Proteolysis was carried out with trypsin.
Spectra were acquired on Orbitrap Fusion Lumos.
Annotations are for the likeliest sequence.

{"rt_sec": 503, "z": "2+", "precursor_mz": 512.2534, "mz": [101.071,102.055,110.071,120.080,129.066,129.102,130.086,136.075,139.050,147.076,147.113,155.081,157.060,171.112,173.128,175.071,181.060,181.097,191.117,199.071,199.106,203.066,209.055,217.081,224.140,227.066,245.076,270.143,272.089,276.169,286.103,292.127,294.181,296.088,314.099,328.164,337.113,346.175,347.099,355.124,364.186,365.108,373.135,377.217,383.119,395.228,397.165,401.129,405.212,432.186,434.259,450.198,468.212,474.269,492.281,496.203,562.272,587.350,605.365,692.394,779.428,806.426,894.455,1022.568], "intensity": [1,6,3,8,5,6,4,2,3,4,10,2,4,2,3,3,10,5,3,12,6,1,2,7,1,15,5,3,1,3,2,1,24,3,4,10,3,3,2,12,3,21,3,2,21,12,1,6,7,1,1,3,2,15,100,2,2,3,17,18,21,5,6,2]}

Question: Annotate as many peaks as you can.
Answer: 147.113 y1, 294.181 y2, 395.228 y3, 492.281 y4, 605.365 y5, 692.394 y6, 779.428 y7, 894.455 y8, 245.076 b2, 129.102 y1-H2O, 130.086 y1-NH3, 276.169 y2-H2O, 377.217 y3-H2O, 474.269 y4-H2O, 587.350 y5-H2O, 227.066 b2-H2O, 314.099 b3-H2O, 401.129 b4-H2O, 102.055 a1, 217.081 a2, 147.076 internal SS-CO, 157.060 internal SS-H2O, 171.112 internal PT-CO, 175.071 internal SS, 181.097 internal PT-H2O, 199.106 internal PT, 203.066 internal DS, 328.164 internal PTF-H2O, 346.175 internal PTF, 120.080 imm. F

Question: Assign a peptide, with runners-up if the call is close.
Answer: EDSSLPTFK (high, 99%)

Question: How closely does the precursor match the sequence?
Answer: Against the calculated m/z of 512.2533, the error is +0.2 ppm.